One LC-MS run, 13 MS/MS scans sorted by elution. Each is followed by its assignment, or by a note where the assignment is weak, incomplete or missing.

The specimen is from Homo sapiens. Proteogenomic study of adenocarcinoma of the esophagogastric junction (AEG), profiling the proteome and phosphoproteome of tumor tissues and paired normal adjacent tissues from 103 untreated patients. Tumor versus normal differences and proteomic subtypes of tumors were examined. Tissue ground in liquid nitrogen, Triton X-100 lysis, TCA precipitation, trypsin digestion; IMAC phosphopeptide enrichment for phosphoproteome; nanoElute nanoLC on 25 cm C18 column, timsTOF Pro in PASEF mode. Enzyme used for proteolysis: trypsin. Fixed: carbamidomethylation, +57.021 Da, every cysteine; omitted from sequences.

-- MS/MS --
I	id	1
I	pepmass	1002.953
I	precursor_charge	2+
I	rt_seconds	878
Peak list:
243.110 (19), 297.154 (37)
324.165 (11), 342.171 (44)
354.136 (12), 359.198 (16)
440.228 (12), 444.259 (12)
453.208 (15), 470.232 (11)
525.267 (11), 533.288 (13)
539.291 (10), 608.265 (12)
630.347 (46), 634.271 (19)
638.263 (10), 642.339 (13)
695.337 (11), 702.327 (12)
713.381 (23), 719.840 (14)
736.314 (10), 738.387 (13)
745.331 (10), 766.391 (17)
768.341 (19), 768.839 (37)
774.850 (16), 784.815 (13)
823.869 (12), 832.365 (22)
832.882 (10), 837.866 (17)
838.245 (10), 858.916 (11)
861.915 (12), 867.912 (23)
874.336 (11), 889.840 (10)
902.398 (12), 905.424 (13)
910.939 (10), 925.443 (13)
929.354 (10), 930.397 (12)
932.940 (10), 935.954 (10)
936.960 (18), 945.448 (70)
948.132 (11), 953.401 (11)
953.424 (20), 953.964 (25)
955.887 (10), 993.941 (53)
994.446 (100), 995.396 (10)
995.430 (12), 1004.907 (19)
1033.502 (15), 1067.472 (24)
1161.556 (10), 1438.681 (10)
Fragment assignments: 533.29 is y(4), 630.35 is y(5) +P, 1067.47 is y(9), 768.34 is y(14)(2+), 832.37 is y(15)(2+) +Q, 243.11 is b(3) +QGG, 342.17 is b(4) +V, 470.23 is b(5) +Q, 695.34 is b(7) +PQ, 766.39 is b(8) +A, 995.43 is b(11) +GDG, 713.38 is y(6)-98, 823.87 is y(15)-17(2+), 930.40 is y(18)-17(2+), 324.17 is b(4)-18, 453.21 is b(5)-17, 738.39 is a(8), 953.96 is precursor-98(2+), 993.94 is precursor-18(2+), 994.45 is precursor-17(2+), 297.15 is PQA internal
Plausible peptides: {"QGGVQPQAGDGAQT[Phospho]PKEEK": "almost certain"}
Formula: C79H130N25O34P; Organism: Homo sapiens; Neutral mass: 2003.891 Da

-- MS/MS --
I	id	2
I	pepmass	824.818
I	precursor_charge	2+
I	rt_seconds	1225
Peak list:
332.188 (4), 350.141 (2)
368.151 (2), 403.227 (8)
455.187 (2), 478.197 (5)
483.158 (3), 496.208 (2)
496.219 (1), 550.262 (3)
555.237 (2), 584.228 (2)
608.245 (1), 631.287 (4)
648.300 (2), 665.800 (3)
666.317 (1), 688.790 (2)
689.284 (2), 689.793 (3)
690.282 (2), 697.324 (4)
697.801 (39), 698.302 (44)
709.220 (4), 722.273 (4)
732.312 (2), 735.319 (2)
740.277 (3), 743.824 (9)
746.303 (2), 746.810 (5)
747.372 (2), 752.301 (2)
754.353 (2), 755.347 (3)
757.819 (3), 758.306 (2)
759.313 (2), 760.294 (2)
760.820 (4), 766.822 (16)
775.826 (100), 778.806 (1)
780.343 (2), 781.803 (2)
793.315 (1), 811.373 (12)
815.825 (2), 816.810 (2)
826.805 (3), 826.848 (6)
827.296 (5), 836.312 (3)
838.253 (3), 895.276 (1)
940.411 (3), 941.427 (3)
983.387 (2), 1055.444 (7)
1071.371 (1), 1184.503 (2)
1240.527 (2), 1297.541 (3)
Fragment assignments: 332.19 is y(3) +QGK, 403.23 is y(4) +A, 550.26 is y(5) +M[Oxidation], 697.32 is y(6) +F, 754.35 is y(7) +G, 811.37 is y(8) +G, 940.41 is y(9) +E, 1055.44 is y(10) +D, 1240.53 is y(12) +GQ, 1297.54 is y(13) +G, 697.80 is y(14)(2+) +P, 709.22 is b(7), 838.25 is b(8) +E, 895.28 is b(9) +G, 747.37 is y(8)-64, 665.80 is y(14)-64(2+), 688.79 is y(14)-18(2+), 689.28 is y(14)-17(2+), 732.31 is y(15)-98(2+), 368.15 is b(5)-98, 496.22 is b(6)-98, 740.28 is b(8)-98, 775.83 is precursor-98(2+), 815.83 is precursor-18(2+), 455.19 is PGGQD internal, 584.23 is PGGQDE internal, 698.30 is y(14)(2+) M+1
Plausible peptides: {"SS[Phospho]PGGQDEGGFM[Oxidation]AQGK": "highly likely", "S[Phospho]SPGGQDEGGFM[Oxidation]AQGK": "less likely"}
These differ only in where the modification sits.
Formula: C63H98N19O29PS; Organism: Homo sapiens; Neutral mass: 1647.621 Da

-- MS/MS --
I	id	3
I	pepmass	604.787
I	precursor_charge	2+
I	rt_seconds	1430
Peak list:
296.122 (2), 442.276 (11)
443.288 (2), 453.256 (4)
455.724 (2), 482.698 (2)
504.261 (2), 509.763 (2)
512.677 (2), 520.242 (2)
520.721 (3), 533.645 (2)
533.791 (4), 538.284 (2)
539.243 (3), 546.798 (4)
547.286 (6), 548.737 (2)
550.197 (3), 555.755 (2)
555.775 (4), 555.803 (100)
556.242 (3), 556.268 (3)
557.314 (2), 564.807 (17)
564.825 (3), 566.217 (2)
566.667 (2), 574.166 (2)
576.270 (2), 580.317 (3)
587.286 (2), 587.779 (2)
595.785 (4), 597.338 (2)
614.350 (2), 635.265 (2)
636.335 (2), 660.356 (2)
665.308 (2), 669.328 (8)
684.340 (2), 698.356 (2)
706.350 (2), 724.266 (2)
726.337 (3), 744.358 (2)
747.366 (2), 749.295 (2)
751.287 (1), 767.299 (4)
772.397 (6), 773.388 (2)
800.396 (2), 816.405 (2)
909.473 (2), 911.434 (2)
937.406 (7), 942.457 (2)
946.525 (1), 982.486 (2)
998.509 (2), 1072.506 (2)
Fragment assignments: 442.28 is y(4), 557.31 is y(5) +D, 772.40 is y(7) +NT, 767.30 is b(6), 937.41 is b(8) +GL, 453.26 is b(4)-98, 635.27 is b(5)-17, 669.33 is b(6)-98, 749.30 is b(6)-18, 555.80 is precursor-98(2+), 595.79 is precursor-18(2+)
Plausible peptides: {"RLS[Phospho]NTDGLPR": "almost certain"}
Formula: C46H82N17O19P; Organism: Homo sapiens; Neutral mass: 1207.559 Da

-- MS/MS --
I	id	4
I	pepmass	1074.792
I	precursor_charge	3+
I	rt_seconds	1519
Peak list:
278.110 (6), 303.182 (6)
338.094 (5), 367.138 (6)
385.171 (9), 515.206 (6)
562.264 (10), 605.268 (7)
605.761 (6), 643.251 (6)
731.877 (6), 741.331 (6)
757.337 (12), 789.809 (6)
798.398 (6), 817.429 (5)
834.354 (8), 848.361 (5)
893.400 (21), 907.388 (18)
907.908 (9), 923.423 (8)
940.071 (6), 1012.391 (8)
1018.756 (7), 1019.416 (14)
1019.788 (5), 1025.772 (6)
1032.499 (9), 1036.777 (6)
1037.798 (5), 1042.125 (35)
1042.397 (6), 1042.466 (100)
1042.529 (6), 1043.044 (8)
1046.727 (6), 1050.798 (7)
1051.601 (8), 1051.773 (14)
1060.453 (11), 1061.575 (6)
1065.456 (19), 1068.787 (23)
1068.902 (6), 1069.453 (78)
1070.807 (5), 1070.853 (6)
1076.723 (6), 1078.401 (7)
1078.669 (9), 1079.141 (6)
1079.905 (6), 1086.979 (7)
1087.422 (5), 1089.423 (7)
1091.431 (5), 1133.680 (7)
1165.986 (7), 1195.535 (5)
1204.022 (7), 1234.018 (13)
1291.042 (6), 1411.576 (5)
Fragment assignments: 303.18 is y(2) +QR, 817.43 is y(6), 1042.53 is y(8) +PQ, 605.27 is y(9)(2+) +S[Phospho], 741.33 is y(12)(2+) +GSQ, 907.39 is y(15)(2+) +FGQ, 1234.02 is y(21)(2+), 385.17 is b(4), 643.25 is b(6) +EE, 893.40 is b(8) +LH, 1065.46 is b(10) +GD, 1042.13 is precursor-98(3+), 1068.79 is precursor-18(3+), 1042.47 is precursor-98(3+) M+1
Plausible peptides: {"APSEEELHGDQTDFGQGSQS[Phospho]PQKQEEQR": "highly likely", "APSEEELHGDQTDFGQGS[Phospho]QSPQKQEEQR": "less likely"}
These differ only in where the modification sits.
Formula: C128H197N40O56P; Organism: Homo sapiens; Neutral mass: 3221.354 Da

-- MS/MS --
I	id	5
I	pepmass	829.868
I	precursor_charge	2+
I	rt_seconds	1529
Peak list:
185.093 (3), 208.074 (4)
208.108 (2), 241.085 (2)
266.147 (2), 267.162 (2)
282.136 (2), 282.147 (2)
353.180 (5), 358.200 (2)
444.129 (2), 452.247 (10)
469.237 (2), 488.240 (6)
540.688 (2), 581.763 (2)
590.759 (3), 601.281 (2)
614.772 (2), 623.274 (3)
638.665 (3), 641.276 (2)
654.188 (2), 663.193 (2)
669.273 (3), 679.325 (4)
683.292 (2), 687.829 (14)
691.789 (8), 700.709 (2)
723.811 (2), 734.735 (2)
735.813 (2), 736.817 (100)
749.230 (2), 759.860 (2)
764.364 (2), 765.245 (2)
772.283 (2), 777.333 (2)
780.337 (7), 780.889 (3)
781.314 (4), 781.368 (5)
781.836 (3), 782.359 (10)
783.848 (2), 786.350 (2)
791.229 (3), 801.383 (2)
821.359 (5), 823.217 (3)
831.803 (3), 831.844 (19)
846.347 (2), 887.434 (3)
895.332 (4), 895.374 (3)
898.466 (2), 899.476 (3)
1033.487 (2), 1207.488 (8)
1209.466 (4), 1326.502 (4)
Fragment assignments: 488.24 is y(4), 895.33 is y(7) +PET[Phospho], 1207.49 is y(11), 736.82 is y(14)(2+) +PPA, 780.34 is y(15)(2+) +S, 452.25 is b(5), 687.83 is y(14)-98(2+), 266.15 is b(3)-18, 780.89 is precursor-98(2+), 821.36 is precursor-17(2+), 185.09 is SP internal, 282.15 is SPP internal, 353.18 is SPPA internal
Plausible peptides: {"VSPPAPGSAPET[Phospho]PEDK": "more likely than not", "VSPPAPGS[Phospho]APETPEDK": "less likely"}
These differ only in where the modification sits.
Organism: Homo sapiens; Neutral mass: 1657.721 Da

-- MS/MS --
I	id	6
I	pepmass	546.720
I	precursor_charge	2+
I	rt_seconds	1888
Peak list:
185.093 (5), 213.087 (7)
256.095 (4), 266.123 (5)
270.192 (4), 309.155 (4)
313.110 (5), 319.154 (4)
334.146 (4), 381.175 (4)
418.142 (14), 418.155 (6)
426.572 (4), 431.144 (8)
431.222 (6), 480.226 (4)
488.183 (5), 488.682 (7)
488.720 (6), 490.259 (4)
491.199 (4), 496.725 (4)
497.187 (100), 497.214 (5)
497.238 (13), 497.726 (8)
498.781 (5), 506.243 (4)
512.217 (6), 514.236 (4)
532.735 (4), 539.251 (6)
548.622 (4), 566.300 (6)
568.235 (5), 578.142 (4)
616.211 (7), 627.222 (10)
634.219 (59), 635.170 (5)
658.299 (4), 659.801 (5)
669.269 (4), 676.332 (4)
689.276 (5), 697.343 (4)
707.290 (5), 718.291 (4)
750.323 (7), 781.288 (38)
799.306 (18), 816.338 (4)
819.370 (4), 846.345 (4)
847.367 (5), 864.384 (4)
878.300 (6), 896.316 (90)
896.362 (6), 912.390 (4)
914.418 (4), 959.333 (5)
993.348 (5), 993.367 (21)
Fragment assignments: 634.22 is y(4), 781.29 is y(5) +F, 896.32 is y(6) +D, 993.37 is y(7) +P, 497.19 is y(7)(2+), 616.21 is y(4)-18, 878.30 is y(6)-18, 488.18 is y(7)-18(2+), 185.09 is PD-28 internal, 213.09 is PD internal
Plausible peptides: {"VPDFSEY[Phospho]R": "almost certain"}
Formula: C46H66N11O18P; Neutral mass: 1091.425 Da

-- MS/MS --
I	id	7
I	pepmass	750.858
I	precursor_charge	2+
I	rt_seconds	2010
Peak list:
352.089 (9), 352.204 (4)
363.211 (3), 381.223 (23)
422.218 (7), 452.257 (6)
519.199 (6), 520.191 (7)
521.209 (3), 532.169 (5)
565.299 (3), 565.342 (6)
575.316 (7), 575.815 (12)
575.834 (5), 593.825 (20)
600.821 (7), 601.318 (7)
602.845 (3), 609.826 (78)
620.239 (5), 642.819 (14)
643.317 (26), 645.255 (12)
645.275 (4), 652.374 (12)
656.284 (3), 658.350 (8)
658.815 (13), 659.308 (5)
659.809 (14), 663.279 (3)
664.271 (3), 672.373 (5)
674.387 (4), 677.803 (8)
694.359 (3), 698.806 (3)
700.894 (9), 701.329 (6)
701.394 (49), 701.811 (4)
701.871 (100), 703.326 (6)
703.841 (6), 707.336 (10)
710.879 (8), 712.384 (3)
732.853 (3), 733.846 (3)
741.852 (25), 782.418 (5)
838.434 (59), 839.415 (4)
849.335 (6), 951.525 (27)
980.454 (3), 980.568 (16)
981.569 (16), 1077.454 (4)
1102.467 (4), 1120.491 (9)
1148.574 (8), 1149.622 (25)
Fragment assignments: 381.22 is y(3) +PHK, 452.26 is y(4) +A, 565.34 is y(5) +L, 652.37 is y(6) +S, 838.43 is y(8) +GE, 951.53 is y(9) +L, 1149.62 is y(11) +PT, 575.32 is y(11)(2+), 658.82 is y(12)(2+) +S[Phospho], 707.34 is y(13)(2+) +P, 352.09 is b(3) +SPS[Phospho], 663.28 is b(6) +PTL, 849.34 is b(8) +GE, 1120.49 is b(11) +SLA, 677.80 is b(13)(2+) +PH, 363.21 is y(3)-18, 609.83 is y(12)-98(2+), 658.35 is y(13)-98(2+), 565.30 is b(6)-98, 645.26 is b(6)-18, 1102.47 is b(11)-18, 701.87 is precursor-98(2+), 741.85 is precursor-18(2+)
Plausible peptides: {"SPS[Phospho]PTLGESLAPHK": "almost certain"}
Formula: C62H102N17O24P; Organism: Homo sapiens; Neutral mass: 1499.701 Da

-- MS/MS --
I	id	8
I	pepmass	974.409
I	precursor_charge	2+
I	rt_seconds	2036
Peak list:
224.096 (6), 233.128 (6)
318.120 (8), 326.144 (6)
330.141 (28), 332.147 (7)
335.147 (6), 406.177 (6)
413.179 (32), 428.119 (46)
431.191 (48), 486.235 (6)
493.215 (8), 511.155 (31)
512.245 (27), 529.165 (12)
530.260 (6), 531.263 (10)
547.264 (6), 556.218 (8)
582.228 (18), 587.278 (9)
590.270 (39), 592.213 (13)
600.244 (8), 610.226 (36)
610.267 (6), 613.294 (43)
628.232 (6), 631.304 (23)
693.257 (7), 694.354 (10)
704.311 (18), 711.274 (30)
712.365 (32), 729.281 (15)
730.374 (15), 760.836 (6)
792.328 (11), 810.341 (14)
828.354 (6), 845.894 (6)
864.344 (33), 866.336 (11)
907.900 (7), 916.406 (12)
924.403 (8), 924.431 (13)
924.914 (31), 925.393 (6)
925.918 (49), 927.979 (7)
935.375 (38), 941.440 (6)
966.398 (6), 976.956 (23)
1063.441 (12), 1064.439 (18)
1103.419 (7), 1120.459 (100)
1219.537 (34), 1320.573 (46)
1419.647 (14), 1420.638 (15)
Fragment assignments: 335.15 is y(2) +CR, 493.22 is y(4) +SA, 590.27 is y(5) +P, 704.31 is y(6) +N, 864.34 is y(7) +C, 935.38 is y(8) +A, 1063.44 is y(9) +Q, 1120.46 is y(10) +G, 1219.54 is y(11) +V, 610.27 is y(11)(2+), 1320.57 is y(12) +T, 1419.65 is y(13) +V, 760.84 is y(14)(2+) +T, 428.12 is b(3) +S[Phospho]PY, 529.17 is b(4) +T, 628.23 is b(5) +V, 729.28 is b(6) +T, 828.35 is b(7) +V, 318.12 is y(2)-17, 1103.42 is y(10)-17, 330.14 is b(3)-98, 431.19 is b(4)-98, 511.16 is b(4)-18, 530.26 is b(5)-98, 610.23 is b(5)-18, 631.30 is b(6)-98, 711.27 is b(6)-18, 730.37 is b(7)-98, 810.34 is b(7)-18, 600.24 is a(5)
Plausible peptides: {"S[Phospho]PYTVTVGQACNPSACR": "almost certain"}
Formula: C76H123N24O30PS2; Organism: Homo sapiens; Neutral mass: 1946.803 Da

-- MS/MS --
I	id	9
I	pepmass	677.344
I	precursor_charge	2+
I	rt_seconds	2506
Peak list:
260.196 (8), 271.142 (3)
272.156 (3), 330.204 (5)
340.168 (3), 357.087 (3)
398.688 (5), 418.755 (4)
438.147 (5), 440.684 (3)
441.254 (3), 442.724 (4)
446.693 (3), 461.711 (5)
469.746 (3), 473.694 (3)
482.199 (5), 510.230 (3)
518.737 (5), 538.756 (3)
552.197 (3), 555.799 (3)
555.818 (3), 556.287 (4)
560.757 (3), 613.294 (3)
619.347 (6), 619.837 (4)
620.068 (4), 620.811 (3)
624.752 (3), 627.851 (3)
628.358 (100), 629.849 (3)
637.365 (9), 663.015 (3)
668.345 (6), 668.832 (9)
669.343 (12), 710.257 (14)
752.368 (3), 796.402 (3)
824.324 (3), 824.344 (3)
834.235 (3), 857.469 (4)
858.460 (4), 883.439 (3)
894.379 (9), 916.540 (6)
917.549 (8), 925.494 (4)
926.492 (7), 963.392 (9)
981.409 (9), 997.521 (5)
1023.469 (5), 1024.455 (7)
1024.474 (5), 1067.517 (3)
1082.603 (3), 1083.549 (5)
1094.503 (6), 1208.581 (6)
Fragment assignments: 260.20 is y(2) +LK, 916.54 is y(9), 1083.55 is y(10) +S[Phospho], 438.15 is b(3) +RNS[Phospho], 710.26 is b(6) +GSQ, 894.38 is b(8) +LA, 981.41 is b(9) +S, 1094.50 is b(10) +L, 340.17 is b(3)-98, 796.40 is b(8)-98, 883.44 is b(9)-98, 963.39 is b(9)-18, 482.20 is b(9)-18(2+), 628.36 is precursor-98(2+), 668.35 is precursor-18(2+), 668.83 is precursor-17(2+)
Plausible peptides: {"RNS[Phospho]GSQLASLLK": "almost certain"}
Formula: C53H97N18O21P; Organism: Homo sapiens; Neutral mass: 1352.673 Da

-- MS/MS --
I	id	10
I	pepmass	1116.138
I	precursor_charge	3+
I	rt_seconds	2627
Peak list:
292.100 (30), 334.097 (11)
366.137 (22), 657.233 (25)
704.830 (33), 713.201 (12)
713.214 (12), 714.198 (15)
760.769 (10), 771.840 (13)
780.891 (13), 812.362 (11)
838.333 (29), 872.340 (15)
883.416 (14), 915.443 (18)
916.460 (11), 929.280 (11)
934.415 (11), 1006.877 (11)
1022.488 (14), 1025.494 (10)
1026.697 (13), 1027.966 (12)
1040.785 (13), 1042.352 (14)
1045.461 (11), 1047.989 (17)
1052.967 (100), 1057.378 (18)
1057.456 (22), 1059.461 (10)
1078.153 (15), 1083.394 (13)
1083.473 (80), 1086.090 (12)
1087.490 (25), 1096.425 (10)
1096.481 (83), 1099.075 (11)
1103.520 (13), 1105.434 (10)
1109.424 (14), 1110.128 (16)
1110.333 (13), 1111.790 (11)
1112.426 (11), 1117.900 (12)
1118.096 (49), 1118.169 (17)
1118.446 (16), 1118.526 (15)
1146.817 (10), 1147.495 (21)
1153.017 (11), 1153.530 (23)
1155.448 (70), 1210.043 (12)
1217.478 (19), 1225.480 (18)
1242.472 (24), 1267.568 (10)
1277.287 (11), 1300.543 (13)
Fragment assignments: 1052.97 is y(18)(2+), 1096.48 is y(19)(2+) +S, 1153.02 is y(20)(2+) +I, 713.20 is b(6), 929.28 is b(8) +TD, 1042.35 is b(9) +L, 1155.45 is b(10) +I, 1242.47 is b(11) +S, 1025.49 is y(9)-98, 1105.43 is y(9)-18, 1087.49 is y(19)-18(2+), 1057.46 is b(10)-98, 1083.47 is precursor-98(3+), 1110.13 is precursor-18(3+)
Plausible peptides: {"T[Phospho]ESGEETDLISPPQEEVKSSEPT[Phospho]EDVEPK": "less likely", "T[Phospho]ESGEETDLISPPQEEVKS[Phospho]SEPTEDVEPK": "less likely", "T[Phospho]ESGEETDLISPPQEEVKSS[Phospho]EPTEDVEPK": "less likely", "TES[Phospho]GEETDLISPPQEEVKSSEPT[Phospho]EDVEPK": "less likely"}
These differ only in where the modification sits.
Neutral mass: 3345.392 Da

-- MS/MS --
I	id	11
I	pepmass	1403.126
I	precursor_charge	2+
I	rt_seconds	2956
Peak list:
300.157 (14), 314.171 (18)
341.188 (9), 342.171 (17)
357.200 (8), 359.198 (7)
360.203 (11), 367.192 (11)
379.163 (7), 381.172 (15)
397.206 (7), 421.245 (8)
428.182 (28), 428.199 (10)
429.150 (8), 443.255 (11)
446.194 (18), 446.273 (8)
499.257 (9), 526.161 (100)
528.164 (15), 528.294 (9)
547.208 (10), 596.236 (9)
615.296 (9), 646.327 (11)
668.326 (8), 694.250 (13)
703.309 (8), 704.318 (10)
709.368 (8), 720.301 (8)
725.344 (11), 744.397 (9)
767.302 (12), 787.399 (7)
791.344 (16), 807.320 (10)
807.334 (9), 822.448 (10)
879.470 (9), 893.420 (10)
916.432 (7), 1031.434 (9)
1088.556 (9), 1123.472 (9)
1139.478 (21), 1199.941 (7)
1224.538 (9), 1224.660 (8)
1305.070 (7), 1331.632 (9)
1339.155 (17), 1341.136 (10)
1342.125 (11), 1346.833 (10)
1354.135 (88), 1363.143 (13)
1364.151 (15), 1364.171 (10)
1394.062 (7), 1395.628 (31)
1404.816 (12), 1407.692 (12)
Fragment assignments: 359.20 is y(3) +PSR, 704.32 is y(6) +SEE, 791.34 is y(7) +S, 1139.48 is y(10) +SNF, 526.16 is b(4), 694.25 is b(6) +PA, 807.33 is b(7) +L, 341.19 is y(3)-18, 342.17 is y(3)-17, 428.18 is b(4)-98, 709.37 is b(7)-98, 822.45 is b(8)-98, 879.47 is b(9)-98, 1354.14 is precursor-98(2+), 397.21 is DPAL internal
Plausible peptides: {"RS[Phospho]SDPALIGLSTSVSDSNFSSEEPSR": "about even", "RSS[Phospho]DPALIGLSTSVSDSNFSSEEPSR": "less likely"}
These differ only in where the modification sits.
Organism: Homo sapiens; Neutral mass: 2804.237 Da

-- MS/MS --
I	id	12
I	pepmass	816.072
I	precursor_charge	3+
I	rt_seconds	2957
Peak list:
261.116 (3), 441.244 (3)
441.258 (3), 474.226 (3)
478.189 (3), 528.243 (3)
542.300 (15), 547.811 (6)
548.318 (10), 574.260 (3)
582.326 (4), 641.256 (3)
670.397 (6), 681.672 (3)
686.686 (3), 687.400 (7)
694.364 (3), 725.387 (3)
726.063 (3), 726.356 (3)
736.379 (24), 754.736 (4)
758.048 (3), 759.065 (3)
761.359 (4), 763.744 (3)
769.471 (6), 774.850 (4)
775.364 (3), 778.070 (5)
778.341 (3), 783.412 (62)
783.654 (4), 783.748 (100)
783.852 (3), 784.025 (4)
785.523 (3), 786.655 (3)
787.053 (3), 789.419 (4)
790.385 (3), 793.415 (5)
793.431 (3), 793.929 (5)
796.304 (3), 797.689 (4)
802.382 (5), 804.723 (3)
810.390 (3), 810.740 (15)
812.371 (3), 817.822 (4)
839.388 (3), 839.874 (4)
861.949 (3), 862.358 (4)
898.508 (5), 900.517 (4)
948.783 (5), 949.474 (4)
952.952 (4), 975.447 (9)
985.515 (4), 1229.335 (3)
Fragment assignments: 542.30 is y(5), 670.40 is y(6) +K, 769.47 is y(7) +V, 898.51 is y(8) +E, 547.81 is y(10)(2+) +PV, 736.38 is y(13)(2+) +PLS[Phospho], 985.52 is y(17)(2+), 758.05 is y(20)(3+) +SQS, 787.05 is y(21)(3+) +S, 862.36 is b(8), 975.45 is b(9) +I, 774.85 is b(14)(2+), 839.39 is b(15)(2+) +E, 952.95 is b(17)(2+) +VK, 441.24 is y(8)-17(2+), 582.33 is y(11)-98(2+), 687.40 is y(13)-98(2+), 528.24 is b(10)-17(2+), 790.39 is b(15)-98(2+), 783.41 is precursor-98(3+), 810.39 is precursor-17(3+), 574.26 is PLS[Phospho]PV internal, 783.75 is precursor-98(3+) M+1
Plausible peptides: {"SSSQSTFHIPLS[Phospho]PVEVKPGNVR": "highly likely"}
Formula: C104H169N30O36P; Organism: Homo sapiens; Neutral mass: 2445.194 Da

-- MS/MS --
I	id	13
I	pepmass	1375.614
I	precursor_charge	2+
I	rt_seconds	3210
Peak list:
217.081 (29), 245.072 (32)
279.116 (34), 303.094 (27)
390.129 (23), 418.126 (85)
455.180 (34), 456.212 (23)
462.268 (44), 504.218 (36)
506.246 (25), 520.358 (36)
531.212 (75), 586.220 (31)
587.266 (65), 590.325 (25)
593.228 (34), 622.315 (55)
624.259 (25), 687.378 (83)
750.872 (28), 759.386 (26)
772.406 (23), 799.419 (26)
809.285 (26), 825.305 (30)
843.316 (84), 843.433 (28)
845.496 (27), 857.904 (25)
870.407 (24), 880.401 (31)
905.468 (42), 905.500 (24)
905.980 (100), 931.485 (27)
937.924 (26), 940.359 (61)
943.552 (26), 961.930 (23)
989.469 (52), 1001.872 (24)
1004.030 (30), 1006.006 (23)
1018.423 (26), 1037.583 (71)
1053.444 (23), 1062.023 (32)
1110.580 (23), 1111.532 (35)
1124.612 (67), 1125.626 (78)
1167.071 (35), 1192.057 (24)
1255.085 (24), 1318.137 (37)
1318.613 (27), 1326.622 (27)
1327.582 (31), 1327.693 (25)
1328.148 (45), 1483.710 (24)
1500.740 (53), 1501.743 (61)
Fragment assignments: 462.27 is y(4), 590.33 is y(5) +Q, 687.38 is y(6) +P, 1037.58 is y(9) +PPR, 1124.61 is y(10) +S, 1500.74 is y(14), 750.87 is y(14)(2+), 905.47 is y(17)(2+) +PLV, 1167.07 is y(21)(2+), 303.09 is b(2) +[Acetyl]-ME, 418.13 is b(3) +D, 531.21 is b(4) +L, 1483.71 is y(14)-17, 843.32 is b(7)-98, 940.36 is b(8)-98, 1053.44 is b(9)-98, 390.13 is a(3), 1326.62 is precursor-98(2+), 1501.74 is y(14) M+1
Plausible peptides: {"[Acetyl]-MEDLDQS[Phospho]PLVSSSDSPPRPQPAFK": "almost certain"}
Formula: C115H181N30O44PS; Organism: Homo sapiens; Neutral mass: 2749.213 Da